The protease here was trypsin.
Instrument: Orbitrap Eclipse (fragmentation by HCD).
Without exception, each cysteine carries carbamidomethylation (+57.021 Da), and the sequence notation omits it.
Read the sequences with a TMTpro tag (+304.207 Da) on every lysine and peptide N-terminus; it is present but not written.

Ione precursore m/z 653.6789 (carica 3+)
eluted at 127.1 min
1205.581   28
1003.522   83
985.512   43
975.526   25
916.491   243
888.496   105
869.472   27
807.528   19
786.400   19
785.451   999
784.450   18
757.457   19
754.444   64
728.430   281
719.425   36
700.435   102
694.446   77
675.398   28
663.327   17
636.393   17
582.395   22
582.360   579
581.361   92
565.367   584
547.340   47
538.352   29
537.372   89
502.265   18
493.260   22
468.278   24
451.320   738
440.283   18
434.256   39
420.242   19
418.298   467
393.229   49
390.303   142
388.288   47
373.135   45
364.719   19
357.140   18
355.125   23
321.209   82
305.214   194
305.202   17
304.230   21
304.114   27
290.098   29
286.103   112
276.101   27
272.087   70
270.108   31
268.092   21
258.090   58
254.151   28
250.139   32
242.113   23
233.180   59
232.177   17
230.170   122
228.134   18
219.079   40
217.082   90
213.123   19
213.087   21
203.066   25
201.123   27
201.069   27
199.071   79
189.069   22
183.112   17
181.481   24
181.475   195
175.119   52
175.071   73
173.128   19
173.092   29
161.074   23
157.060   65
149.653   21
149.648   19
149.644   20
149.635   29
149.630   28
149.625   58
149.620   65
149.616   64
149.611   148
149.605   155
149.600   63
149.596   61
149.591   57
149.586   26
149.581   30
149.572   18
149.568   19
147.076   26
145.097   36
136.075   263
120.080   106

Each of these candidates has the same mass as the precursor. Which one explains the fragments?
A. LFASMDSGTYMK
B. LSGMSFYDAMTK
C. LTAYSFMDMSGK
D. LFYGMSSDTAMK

Selected: D, LFYGMSSDTAMK. Totals of matched b and y ions: 5 for A, 5 for B, 2 for C and 11 for D.

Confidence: high, 99%
Peak labels: b4 = 785.451; y1 = 451.320; b2 = 565.367; y2 = 582.360; b1 = 418.298; b3 = 728.430; imm Y = 136.075; b5 = 916.491; intact tag = 305.214; a1 = 390.303; internal-SDT-H2O = 286.103; imm F = 120.080; a5 = 888.496; a3 = 700.435; internal-DT = 217.082; a2 = 537.372; b6 = 1003.522; internal-DT-H2O = 199.071; internal-SS = 175.071; internal-SSD-H2O = 272.087; internal-SS-H2O = 157.060; y4 = 754.444; internal-GMS-H2O = 258.090; b6-H2O = 985.512; internal-MS = 219.079; internal-TA-CO = 145.097; internal-TA = 173.092; internal-SSD = 290.098; b8 = 1205.581; internal-MS-H2O = 201.069; internal-SDT = 304.114; y5 = 869.472; internal-GMS = 276.101; internal-SS-CO = 147.076; a6 = 975.526; internal-SD = 203.066; internal-GM-CO = 161.074; internal-GM = 189.069; a4 = 757.457